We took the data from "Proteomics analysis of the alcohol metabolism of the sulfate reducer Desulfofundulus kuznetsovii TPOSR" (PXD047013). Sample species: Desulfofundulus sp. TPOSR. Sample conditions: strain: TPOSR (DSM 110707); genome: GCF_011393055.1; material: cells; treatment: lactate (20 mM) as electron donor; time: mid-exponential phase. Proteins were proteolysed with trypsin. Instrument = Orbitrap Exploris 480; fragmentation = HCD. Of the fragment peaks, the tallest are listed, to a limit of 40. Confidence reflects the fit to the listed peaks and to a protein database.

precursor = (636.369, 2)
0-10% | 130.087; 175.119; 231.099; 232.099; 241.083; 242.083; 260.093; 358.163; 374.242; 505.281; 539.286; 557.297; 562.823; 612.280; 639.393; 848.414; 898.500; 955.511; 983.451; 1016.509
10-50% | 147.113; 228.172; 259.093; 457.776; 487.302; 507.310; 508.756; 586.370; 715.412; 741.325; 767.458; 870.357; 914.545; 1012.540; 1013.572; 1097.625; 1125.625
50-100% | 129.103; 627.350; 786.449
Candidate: IRQQLQMGGIK
Certainty: 0.99
Mods: none
Elemental formula: C54H98N18O15S
Monoisotopic mass: 1270.7180 Da
Intensity explained: 27%
Bond coverage: 6 of 10
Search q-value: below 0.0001
From protein: Protein RecA (recA, A0A1M6B8S5)
Precursor neutral mass: 1270.723 Da
Interpreted peaks:
* 147.113 = y1
* 374.242 = y4
* 505.281 = y5
* 639.393 = b5
* 767.458 = b6
* 898.500 = b7
* 955.511 = b8
* 1012.540 = b9
* 1125.625 = b10
* 129.103 = y1-H2O
* 130.087 = y1-NH3
* 1097.625 = a10
Likely also present: EEVKAEVAQLR (2+, m/z 636.36): y1 175.119, b2 259.093, b3 358.163, y4 487.302, b5 557.297, y5 586.370, y6 715.412, y7 786.449, y8 914.545